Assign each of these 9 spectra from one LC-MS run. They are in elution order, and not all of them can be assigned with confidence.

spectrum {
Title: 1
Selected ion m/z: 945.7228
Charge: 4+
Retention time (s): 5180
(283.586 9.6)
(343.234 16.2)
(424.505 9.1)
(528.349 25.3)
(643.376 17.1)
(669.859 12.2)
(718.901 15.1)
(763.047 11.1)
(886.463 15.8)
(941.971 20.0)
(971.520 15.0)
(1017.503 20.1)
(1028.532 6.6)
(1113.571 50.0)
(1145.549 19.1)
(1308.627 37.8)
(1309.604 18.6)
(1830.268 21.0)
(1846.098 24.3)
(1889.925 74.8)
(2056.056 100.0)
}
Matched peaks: 2056.056 (b20); 1308.627 (y11); 528.349 (y5); 1017.503 (y9); 1145.549 (y10); 643.376 (y6); 343.234 (y3); 886.463 (y8); 718.901 (b14++); 971.520 (b19++); 1028.532 (b20++)
Peptide: VVVTRPGGEQGKEVIDGYGNPATFYQMQDN[Deamidated]GKPVK (confidence 85%) / something else (confidence 15%)
Precursor mass error: -0.1 ppm | Observed mass: 3778.862 Da

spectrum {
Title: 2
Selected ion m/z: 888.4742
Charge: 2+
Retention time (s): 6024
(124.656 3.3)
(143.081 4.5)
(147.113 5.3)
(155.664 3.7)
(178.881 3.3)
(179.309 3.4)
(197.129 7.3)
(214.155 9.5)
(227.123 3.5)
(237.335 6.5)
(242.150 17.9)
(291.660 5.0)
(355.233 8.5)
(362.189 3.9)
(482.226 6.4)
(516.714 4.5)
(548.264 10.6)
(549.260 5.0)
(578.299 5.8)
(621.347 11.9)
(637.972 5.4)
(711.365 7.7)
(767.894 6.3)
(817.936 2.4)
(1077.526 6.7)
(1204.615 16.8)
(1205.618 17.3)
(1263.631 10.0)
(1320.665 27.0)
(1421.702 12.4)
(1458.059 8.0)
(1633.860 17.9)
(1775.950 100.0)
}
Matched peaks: 1320.665 (y12); 1633.860 (y15); 242.150 (b2); 1421.702 (y13); 621.347 (y5); 1263.631 (y11); 214.155 (a2); 355.233 (b3); 711.365 (y13++); 767.894 (y14++); 578.299 (b11++); 147.113 (y1); 143.081 (b1)
Peptide: [Carbamyl]-VVLTGPSKDNTPMFVK (confidence 35%) / something else (confidence 65%)
Observed mass: 1774.934 Da

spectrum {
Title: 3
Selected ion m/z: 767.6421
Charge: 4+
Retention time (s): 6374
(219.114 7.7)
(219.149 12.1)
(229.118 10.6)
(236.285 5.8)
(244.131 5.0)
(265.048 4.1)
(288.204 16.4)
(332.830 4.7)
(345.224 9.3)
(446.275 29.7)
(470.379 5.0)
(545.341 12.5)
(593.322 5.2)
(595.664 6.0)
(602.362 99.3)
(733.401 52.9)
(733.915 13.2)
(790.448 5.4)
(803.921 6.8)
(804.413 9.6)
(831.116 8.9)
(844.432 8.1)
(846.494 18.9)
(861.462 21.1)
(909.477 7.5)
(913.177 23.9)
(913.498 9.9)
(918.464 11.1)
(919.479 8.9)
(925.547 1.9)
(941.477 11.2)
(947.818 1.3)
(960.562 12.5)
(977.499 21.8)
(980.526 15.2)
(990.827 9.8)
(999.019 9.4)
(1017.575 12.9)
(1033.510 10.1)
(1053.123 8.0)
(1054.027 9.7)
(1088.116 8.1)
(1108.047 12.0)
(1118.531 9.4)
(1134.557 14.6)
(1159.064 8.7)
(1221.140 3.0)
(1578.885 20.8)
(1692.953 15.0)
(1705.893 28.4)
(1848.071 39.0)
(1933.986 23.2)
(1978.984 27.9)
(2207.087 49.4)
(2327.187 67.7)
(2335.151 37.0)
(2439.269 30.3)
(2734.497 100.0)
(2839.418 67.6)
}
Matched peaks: 602.362 (y6); 2327.187 (y21); 2839.418 (y26); 733.401 (y7); 2207.087 (b20); 2335.151 (b21); 446.275 (y4); 1705.893 (b15); 1933.986 (b17); 861.462 (y8); 288.204 (y2); 1134.557 (y11); 545.341 (y5); 229.118 (b2); 1033.510 (y10); 345.224 (y3); 1159.064 (b21-H2O++); 844.432 (y8-NH3)
Peptide: VEN[Deamidated]GNIILHTNRTLEEVTGDQMGVTGLR (confidence 40%) / VENGNIILHTN[Deamidated]RTLEEVTGDQMGVTGLR (confidence 30%) / VENGN[Deamidated]IILHTNRTLEEVTGDQMGVTGLR (confidence 10%) / something else (confidence 20%)
The doubt is over which residue is modified.
Observed mass: 3066.539 Da

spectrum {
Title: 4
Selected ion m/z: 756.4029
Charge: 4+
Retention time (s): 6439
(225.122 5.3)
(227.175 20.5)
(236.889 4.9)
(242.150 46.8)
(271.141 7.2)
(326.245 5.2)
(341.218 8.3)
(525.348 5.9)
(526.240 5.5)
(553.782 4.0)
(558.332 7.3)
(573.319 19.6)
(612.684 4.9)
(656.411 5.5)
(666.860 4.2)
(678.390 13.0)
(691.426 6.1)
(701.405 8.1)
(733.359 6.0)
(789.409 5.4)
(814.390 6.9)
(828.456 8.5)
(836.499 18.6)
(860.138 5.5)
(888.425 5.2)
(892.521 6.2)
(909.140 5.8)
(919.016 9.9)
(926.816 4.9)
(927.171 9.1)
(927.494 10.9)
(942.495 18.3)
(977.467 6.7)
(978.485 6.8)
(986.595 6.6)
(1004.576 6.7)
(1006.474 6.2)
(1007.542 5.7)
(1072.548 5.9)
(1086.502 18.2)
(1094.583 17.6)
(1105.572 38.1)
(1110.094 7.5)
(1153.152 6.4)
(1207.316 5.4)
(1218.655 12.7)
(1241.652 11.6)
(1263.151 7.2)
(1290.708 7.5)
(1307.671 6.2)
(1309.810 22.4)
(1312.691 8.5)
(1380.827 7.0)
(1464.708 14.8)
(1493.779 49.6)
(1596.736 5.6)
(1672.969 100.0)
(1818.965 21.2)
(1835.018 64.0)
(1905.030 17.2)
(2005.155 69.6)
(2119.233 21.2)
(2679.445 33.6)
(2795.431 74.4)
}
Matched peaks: 2795.431 (y25); 1105.572 (y9); 227.175 (b2); 942.495 (y8); 1905.030 (y16); 1218.655 (y10); 828.456 (y7); 1110.094 (y19++); 525.348 (y4)
Peptide: LLAEAGFTADKPLTFDLLYNTSDLHKK via the M+1 peak (confidence 90%)
Observed mass: 3021.582 Da (M+1 peak)

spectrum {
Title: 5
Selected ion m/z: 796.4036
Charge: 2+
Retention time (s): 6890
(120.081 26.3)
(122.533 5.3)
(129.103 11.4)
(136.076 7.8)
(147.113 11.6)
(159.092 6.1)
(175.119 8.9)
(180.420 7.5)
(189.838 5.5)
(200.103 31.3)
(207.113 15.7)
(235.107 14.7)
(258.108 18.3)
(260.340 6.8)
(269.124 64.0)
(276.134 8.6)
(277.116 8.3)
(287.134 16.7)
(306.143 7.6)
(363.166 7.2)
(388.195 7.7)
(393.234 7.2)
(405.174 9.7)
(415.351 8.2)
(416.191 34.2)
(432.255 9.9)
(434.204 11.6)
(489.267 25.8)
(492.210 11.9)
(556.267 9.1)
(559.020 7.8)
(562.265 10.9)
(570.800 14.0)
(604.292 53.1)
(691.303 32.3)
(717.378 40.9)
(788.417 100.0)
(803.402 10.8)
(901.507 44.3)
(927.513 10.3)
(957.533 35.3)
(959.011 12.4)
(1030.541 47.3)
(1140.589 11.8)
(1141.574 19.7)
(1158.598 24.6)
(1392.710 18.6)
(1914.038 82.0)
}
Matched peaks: 788.417 (y8); 269.124 (b3-H2O); 604.292 (y6); 1030.541 (y10); 901.507 (y9); 717.378 (y7); 416.191 (b4-H2O); 691.303 (b6); 200.103 (b2); 120.081 (immonium F); 489.267 (y5); 1158.598 (y11); 1141.574 (y11-NH3); 1392.710 (y13); 258.108 (internal-QE); 287.134 (b3); 207.113 (internal-SF-CO); 235.107 (internal-SF); 570.800 (y11-H2O++); 492.210 (internal-SFQE); 1140.589 (y11-H2O); 434.204 (b4); 147.113 (y1); 129.103 (y1-H2O); 562.265 (b5); 405.174 (internal-FQE); 276.134 (internal-FQ); 363.166 (internal-SFQ)
Peptide: [Carbamyl]-GVSFQEIAIDGDAVK (confidence 85%) / something else (confidence 15%)
Precursor mass error: +2.3 ppm | Observed mass: 1590.793 Da

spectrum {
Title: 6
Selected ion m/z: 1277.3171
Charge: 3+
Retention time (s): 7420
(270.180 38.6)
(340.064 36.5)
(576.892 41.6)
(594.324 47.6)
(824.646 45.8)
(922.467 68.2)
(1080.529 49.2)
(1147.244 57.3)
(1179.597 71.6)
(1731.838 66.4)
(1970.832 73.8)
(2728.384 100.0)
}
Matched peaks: 1179.597 (y12); 922.467 (y9); 1080.529 (y11); 594.324 (y5); 270.180 (b3)
Peptide: VGIVYNYANASDLPAKALVDAGYDGIVSAGVGN[Deamidated]GNLYK (confidence 55%) / something else (confidence 45%)
Observed mass: 3828.929 Da

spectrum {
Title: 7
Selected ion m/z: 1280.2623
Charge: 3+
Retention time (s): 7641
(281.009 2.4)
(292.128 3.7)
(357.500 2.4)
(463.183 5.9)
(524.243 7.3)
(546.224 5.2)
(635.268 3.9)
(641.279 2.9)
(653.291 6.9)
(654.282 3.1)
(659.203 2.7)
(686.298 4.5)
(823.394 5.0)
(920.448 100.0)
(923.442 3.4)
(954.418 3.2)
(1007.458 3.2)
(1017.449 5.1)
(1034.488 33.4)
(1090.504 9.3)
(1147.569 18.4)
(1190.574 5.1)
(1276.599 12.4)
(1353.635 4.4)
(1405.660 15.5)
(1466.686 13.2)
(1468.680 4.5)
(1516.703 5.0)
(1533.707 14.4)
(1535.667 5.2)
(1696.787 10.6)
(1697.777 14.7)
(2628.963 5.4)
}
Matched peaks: 920.448 (y8); 1034.488 (y9); 1147.569 (y10); 1405.660 (y12); 1697.777 (y14 isotope); 1533.707 (y13); 1466.686 (b13); 1276.599 (y11); 1696.787 (y14); 1090.504 (b10); 524.243 (y4); 653.291 (y5); 463.183 (internal-PSYD); 1017.449 (y9-NH3); 823.394 (y7); 1516.703 (y13-NH3); 635.268 (b6); 292.128 (b3)
Peptide: AYGIN[Deamidated]DVQDIVYNPSYDTLYQEELNPGLEGYER (confidence 85%) / something else (confidence 15%)
Precursor mass error: +3.0 ppm | Observed mass: 3837.765 Da

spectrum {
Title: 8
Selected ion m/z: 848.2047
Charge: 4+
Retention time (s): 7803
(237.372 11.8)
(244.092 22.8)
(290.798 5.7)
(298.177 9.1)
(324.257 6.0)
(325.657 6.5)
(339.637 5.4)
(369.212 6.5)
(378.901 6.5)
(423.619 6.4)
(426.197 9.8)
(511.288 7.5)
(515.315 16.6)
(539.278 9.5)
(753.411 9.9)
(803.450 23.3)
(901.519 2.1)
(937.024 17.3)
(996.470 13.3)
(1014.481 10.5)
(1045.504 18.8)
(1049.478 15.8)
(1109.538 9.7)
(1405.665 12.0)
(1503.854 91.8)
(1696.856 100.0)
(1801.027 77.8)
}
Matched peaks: 1503.854 (y15); 1801.027 (y18); 244.092 (b2); 515.315 (y5); 996.470 (b10-H2O); 1405.665 (b13); 1014.481 (b10); 1109.538 (b11-H2O); 298.177 (internal-LPS); 369.212 (internal-APVT)
Peptide: N[Deamidated]QLPSGSELSLYDIAPVTPGVAVDLSHIPTAVK (confidence 45%) / NQ[Deamidated]LPSGSELSLYDIAPVTPGVAVDLSHIPTAVK (confidence 10%) / something else (confidence 45%)
The doubt is over which residue is modified.
Observed mass: 3388.790 Da

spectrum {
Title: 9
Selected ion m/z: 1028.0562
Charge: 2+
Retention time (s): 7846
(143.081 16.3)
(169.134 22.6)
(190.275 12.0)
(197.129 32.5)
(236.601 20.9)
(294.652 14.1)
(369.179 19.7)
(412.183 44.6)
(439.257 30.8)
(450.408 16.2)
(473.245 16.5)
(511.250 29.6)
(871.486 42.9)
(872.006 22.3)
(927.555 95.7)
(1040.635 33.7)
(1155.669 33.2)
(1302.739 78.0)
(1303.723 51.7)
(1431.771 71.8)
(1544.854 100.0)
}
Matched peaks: 1544.854 (y13); 927.555 (y8); 1302.739 (y11); 1431.771 (y12); 412.183 (b4); 1040.635 (y9); 1155.669 (y10); 197.129 (internal-PV); 439.257 (internal-PVIE); 511.250 (b5); 169.134 (internal-PV-CO); 369.179 (internal-GDPV); 143.081 (b1)
Peptide: [Carbamyl]-VGDPVIEFDLPLLEEKAK (confidence 35%) / something else (confidence 65%)
Observed mass: 2054.098 Da

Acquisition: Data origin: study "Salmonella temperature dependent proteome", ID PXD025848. The sample was prepared from Salmonella enterica subsp. enterica serovar Typhimurium str. 14028S. The study examines how Salmonella Typhimurium adapts its proteome to growth outside the host, combining nutrient-rich (LB) or minimal (PCN) medium with growth temperatures from 8 °C to 37 °C. Whole-cell lysates of wild-type cultures at late-log phase were analysed by label-free quantification, with three biological replicates per condition. Each lower temperature was compared with 37 °C in the same medium. The protease here was trypsin. Mass spectrometer used: Q Exactive.